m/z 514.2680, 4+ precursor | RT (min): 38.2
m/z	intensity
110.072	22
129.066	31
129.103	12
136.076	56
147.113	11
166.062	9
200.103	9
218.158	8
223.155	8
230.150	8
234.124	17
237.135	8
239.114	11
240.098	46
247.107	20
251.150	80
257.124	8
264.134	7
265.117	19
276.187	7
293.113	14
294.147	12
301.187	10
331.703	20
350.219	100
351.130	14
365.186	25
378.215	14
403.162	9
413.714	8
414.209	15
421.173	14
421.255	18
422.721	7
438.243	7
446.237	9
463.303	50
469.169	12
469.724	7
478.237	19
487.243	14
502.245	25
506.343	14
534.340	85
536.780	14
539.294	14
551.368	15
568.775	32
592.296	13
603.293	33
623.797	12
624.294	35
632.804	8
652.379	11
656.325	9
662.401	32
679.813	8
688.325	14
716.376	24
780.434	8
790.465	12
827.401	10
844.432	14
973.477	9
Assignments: 350.219: b3; 534.340: b5; 251.150: b2; 136.076: immonium Y; 463.303: b4; 624.294: y10-NH3++; 603.293: y5; 568.775: y9++; 662.401: b6; 365.186: y3; 502.245: y4; 716.376: y6; 110.072: immonium H; 331.703: b6++; 478.237: y8-H2O++; 265.117: int(YE-CO); 421.255: int(HVLA); 414.209: y7-NH3++; 506.343: a5; 688.325: y11-NH3++; 539.294: y5-CH4SO; 844.432: y7; 293.113: int(YE); 487.243: y8++; 421.173: int(QYE); 294.147: y2; 623.797: y10-H2O++; 790.465: b7; 129.103: y1-H2O; 239.114: int(TH); 147.113: y1; 652.379: y6-CH4SO; 827.401: y7-NH3; 301.187: y3-CH4SO; 403.162: int(QYE-H2O); 200.103: int(AQ); 973.477: y8; 780.434: y7-CH4SO; 223.155: a2; 632.804: y10++; 413.714: y7-H2O++; 237.135: int(HV); 257.124: int(QQ); 230.150: y2-CH4SO; 422.721: y7++
ID: LHVLAQQQYEQLTHAM(ox)K
Estimated confidence: 0.99
Competing matches: none found
Mods: oxidation on M16
Theoretical neutral mass: 2053.0415 Da
Bond coverage: 15 of 16
From protein: Putative methyltransferase NSUN7 (NSUN7, Q8NE18)
Observed mass: 2053.043 Da
Residues whose order the peaks leave open: L1-H2

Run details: Material from Homo sapiens was analysed. Proteins were subjected to digestion with trypsin. Which fragmentation method? HCD.